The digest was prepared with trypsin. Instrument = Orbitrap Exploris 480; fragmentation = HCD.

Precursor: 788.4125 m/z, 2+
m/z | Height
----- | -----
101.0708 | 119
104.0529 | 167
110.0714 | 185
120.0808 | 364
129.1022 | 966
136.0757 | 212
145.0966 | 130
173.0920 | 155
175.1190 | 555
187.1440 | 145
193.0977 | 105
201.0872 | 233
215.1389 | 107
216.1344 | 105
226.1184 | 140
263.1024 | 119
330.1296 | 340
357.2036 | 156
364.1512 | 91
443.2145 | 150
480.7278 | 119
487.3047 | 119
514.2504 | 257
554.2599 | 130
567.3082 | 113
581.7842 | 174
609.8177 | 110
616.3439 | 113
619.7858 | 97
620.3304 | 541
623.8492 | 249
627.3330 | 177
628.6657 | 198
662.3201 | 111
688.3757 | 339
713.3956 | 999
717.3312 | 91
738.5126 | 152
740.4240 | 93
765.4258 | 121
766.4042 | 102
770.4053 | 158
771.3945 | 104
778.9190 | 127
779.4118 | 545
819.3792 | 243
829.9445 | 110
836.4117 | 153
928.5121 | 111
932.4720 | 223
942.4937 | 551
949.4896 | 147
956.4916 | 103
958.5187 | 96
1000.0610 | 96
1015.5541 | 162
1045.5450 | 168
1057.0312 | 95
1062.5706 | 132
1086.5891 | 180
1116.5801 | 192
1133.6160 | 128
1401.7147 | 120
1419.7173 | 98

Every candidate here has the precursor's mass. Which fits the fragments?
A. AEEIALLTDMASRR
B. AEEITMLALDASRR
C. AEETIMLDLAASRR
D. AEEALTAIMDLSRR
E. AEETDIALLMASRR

A
Matched ions (b and y): 17 for A, 9 for B, 6 for C, 8 for D and 8 for E.

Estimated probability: 99%
Annotation: 175.1190 -> y1, 620.3304 -> y5, 836.4117 -> y7, 949.4896 -> y8, 1062.5706 -> y9, 1133.6160 -> y10, 567.3082 -> y10(2+), 623.8492 -> y11(2+), 688.3757 -> y12(2+), 201.0872 -> b2, 330.1296 -> b3, 443.2145 -> b4, 514.2504 -> b5, 627.3330 -> b6, 740.4240 -> b7, 956.4916 -> b9, 1401.7147 -> b13, 819.3792 -> y7-NH3, 932.4720 -> y8-NH3, 1045.5450 -> y9-NH3, 1116.5801 -> y10-NH3, 173.0920 -> a2, 779.4118 -> precursor-H2O(2+), 187.1440 -> int. LT-CO, 215.1389 -> int. LT, 104.0529 -> immonium M
Looks chimeric with: MGVKDADKDFMIFDTLNDPQESKDLASSKPELQAR, charge 5, m/z 788.79; its peaks: 616.3439 -> y5, 713.3956 -> y6, 1015.5541 -> y9, 1086.5891 -> y10